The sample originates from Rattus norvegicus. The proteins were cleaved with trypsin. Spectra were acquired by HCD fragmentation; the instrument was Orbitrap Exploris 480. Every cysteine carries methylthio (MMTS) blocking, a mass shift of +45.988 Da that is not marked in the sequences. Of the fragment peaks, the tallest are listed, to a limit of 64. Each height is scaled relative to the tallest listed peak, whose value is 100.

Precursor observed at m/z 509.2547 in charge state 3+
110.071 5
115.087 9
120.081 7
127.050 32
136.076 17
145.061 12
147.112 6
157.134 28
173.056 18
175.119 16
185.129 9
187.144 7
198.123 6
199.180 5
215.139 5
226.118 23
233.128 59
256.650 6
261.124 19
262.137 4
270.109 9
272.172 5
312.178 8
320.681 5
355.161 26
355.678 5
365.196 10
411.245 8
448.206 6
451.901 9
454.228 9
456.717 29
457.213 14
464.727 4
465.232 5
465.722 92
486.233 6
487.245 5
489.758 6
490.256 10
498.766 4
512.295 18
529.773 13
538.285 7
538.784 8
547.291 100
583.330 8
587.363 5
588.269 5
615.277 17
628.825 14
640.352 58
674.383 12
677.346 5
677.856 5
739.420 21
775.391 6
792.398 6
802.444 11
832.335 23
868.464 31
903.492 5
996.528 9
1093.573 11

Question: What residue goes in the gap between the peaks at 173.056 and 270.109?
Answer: The spacing of 97.053 matches proline (P), whose residue mass is 97.053.

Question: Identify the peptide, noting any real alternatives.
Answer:
1) GDPYPQEVGATVHR [99%]

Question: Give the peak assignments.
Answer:
| m/z | ion |
|---|---|
| 547.29 | y10^2 |
| 233.13 | int(PY-CO) |
| 640.35 | y6 |
| 868.46 | y8 |
| 355.16 | int(PQE) |
| 226.12 | int(PQ) |
| 739.42 | y7 |
| 261.12 | int(PY) |
| 512.30 | y4 |
| 173.06 | b2 |
| 136.08 | imm. Y |
| 615.28 | int(PYPQE) |
| 175.12 | y1 |
| 628.83 | y11^2 |
| 145.06 | a2 |
| 1093.57 | y10 |
| 490.26 | y9-NH3^2 |
| 996.53 | y9 |
| 451.90 | y12^3 |
| 454.23 | int(PQEV) |
| 270.11 | b3 |
| 411.25 | y3 |
| 538.78 | y10-H2O^2+i |
| 312.18 | y2 |
| 583.33 | y5 |
| 538.29 | y10-H2O^2 |
| 486.23 | int(PYPQ) |
| 489.76 | y9-H2O^2 |
| 198.12 | int(PQ-CO) |
| 256.65 | y4^2 |
| 320.68 | y6^2 |
| 110.07 | imm. H |
| 677.35 | y12^2 |
| 498.77 | y9^2 |